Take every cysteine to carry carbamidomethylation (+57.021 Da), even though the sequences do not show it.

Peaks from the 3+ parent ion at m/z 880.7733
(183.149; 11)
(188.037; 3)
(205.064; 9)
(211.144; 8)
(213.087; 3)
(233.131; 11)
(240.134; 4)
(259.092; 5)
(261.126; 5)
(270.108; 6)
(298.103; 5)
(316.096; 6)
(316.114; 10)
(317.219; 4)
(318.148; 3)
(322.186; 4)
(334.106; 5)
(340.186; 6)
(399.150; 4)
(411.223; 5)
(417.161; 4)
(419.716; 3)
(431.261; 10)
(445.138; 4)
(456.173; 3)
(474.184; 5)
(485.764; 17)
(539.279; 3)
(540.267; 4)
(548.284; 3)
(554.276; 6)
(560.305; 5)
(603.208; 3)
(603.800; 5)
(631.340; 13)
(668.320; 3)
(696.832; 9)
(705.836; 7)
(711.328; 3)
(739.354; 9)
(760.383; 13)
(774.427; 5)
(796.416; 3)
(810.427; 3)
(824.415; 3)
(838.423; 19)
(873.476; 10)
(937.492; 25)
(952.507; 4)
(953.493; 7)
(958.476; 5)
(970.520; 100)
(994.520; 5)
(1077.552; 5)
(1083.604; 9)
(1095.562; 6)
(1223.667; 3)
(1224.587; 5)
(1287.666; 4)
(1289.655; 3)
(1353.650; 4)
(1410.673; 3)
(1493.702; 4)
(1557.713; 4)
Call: M(ox)LGVHGQVVGTEEGM(ox)IPLEAENGIK
Confidence: 99%
Modifications: oxidation on M1 and oxidation on M15; Precursor mass error: +1.7 ppm; Share of listed intensity explained: 88%; Residues the ladder does not order: M1-L2, V4-H5, G6-Q7, G23-K25
Peak assignments: y9+ (970.52), b9+ (937.49), b8+ (838.42), y9++ (485.76), y7+ (760.38), y6+ (631.34), a2+ (233.13), int IP-CO (183.15), y8+ (873.48), y4+ (431.26), int EEG (316.11), y10+ (1083.60), b14-H2O++ (696.83), int GM(ox) (205.06), b7+ (739.35), int IP (211.14), b14++ (705.84), y9-NH3+ (953.49), int EGM(ox)-H2O (316.10), b5+ (554.28), int PLE (340.19), b11+ (1095.56), int PLEA (411.22), y5+ (560.31), int EGM(ox) (334.11), int EEG-H2O (298.10), b8-CH4SO+ (774.43), b11-H2O+ (1077.55), b10+ (994.52), b12-H2O++ (603.80), int EE (259.09), b2+ (261.13), b13+ (1353.65), int PLEAE (540.27), int GTEE (417.16), b15+ (1557.71), y9-H2O+ (952.51), b15-CH4SO+ (1493.70), y3+ (317.22), y12+ (1287.67), y12-CH4SO+ (1223.67), b14+ (1410.67), b3+ (318.15), b13-H2O++ (668.32), b8++ (419.72), b13-CH4SO+ (1289.66), b11++ (548.28), a8+ (810.43), b11-H2O++ (539.28)

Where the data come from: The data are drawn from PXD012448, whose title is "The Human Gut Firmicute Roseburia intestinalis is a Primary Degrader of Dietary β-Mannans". The sample was taken from Roseburia intestinalis L1-82. The sample: strain: L1-82; genome: PRJNA30005; medium: YCFA with 0.5% glucose; time: mid-exponential phase. Digested with trypsin. Instrument: Q Exactive, HCD.